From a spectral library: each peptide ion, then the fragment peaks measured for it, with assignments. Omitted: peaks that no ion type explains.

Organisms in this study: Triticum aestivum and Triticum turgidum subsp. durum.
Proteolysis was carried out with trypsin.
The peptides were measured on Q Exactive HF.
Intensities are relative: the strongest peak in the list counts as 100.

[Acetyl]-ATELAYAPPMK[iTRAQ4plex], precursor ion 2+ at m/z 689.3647
(616.3588 100) = y4|(457.2276 37) = b4|(344.1436 37) = b3|(519.3066 32) = y3
(326.1328 28) = b3-H2O|(528.2647 23) = b5|(291.2141 16) = y1|(687.3943 15) = y5
(197.0913 10) = b2-H2O|(850.4550 8) = y6|(215.1021 7) = b2|(921.5005 6) = y7
(422.2536 6) = y2|(231.0965 5) = int. TE|(213.0861 4) = int. TE-H2O|(145.1090 3) = whole tag
(136.0750 3) = immonium Y|(429.2318 3) = a4|(102.0549 3) = immonium E|(439.2179 2) = b4-H2O
(598.3463 2) = y4-H2O|(104.0525 1) = immonium M|(510.2522 1) = b5-H2O|(235.1073 1) = int. AY
(691.3263 1) = b6|(316.1488 1) = a3
Probability: 99%

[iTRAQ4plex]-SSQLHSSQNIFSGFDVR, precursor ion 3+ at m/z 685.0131
(827.3994 100) = y7|(110.0711 100) = immonium H|(274.1859 92) = y2|(1113.5312 74) = b9
(560.3157 52) = b4|(145.1087 47) = whole tag|(447.2299 39) = b3|(175.1187 32) = y1
(680.3328 25) = y6|(120.0801 22) = immonium F|(392.7037 21) = b6 2+|(349.1886 20) = b5 2+
(697.3727 16) = b5|(532.3160 14) = a4|(427.2171 14) = b7-H2O 2+|(1054.5170 14) = y9
(593.3018 13) = y5|(784.4089 13) = b6|(500.2475 13) = b8 2+
Probability: 99%